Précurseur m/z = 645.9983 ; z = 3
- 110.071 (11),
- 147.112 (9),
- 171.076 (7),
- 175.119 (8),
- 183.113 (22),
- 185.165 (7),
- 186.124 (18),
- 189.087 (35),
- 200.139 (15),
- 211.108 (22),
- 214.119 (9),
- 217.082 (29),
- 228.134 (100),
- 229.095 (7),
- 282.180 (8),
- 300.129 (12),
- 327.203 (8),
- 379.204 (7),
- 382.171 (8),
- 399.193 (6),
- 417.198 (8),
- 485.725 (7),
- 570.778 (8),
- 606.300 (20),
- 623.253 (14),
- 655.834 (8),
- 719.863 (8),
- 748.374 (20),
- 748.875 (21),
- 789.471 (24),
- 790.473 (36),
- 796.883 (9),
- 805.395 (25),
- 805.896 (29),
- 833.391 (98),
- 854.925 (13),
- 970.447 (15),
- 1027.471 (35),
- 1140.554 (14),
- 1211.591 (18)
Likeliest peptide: LNVNGGAVALGHPIGSSGC[Carbamidomethyl]R
Confidence: secure
Modified residues: carbamidomethylation on C19
Chemical formula: C80H134N28O26S
Precursor error: -0.7 ppm
Matched intensity: 74%
Protein match: Probable acetyl-CoA acetyltransferase (DDB_G0271544, Q86AD9)
Annotated peaks: 228.134 is b2 | 833.391 is y8 | 1027.471 is y10 | 805.896 is y17^2 iso1 | 805.395 is y17^2 | 211.108 is b2-NH3 | 748.875 is y16^2 iso1 | 748.374 is y16^2 | 606.300 is y12^2 | 186.124 is int NV-CO | 1211.591 is y12 | 970.447 is y9 | 200.139 is a2 | 623.253 is y6 | 1140.554 is y11 | 854.925 is y18^2 | 300.129 is int NGGA | 110.071 is H immonium | 796.883 is y17-NH3^2 | 214.119 is int NV | 719.863 is y15^2 | 655.834 is y13^2 | 327.203 is b3 | 570.778 is y11^2 | 175.119 is y1 | 417.198 is y8^2 | 485.725 is y9^2

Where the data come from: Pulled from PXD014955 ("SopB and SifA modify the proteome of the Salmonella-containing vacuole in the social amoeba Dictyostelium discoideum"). The study's record names Dictyostelium discoideum and Salmonella enterica subsp. enterica serovar Typhimurium str. 14028S. Conditions of this sample: fraction: gel slice 6. Protease used: trypsin. The spectra come from Q Exactive, and fragmentation was by HCD.